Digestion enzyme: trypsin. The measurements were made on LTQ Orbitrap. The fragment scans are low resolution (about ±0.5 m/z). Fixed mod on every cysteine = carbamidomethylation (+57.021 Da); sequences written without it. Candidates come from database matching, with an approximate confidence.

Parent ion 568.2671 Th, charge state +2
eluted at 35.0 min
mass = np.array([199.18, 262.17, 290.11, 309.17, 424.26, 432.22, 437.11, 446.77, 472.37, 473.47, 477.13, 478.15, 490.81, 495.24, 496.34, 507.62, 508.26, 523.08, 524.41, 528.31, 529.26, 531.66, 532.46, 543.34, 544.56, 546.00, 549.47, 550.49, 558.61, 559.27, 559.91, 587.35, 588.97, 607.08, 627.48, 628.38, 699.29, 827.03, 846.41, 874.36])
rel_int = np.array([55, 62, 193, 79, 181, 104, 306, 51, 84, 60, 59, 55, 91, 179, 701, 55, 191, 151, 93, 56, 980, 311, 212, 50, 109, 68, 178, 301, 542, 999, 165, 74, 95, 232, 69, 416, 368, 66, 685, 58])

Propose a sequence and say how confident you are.
CEFAVGYQR[+6.0201] (0.99)

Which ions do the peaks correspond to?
{"y2": 309.17, "y3": 472.37, "y4": 529.26, "y5": 628.38, "y6": 699.29, "y7": 846.41, "b2": 290.11, "b3": 437.11, "b4": 508.26, "b5": 607.08, "a2": 262.17, "precursor-H2O^2": 559.27}

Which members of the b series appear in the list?
b2, b3, b4 and b5.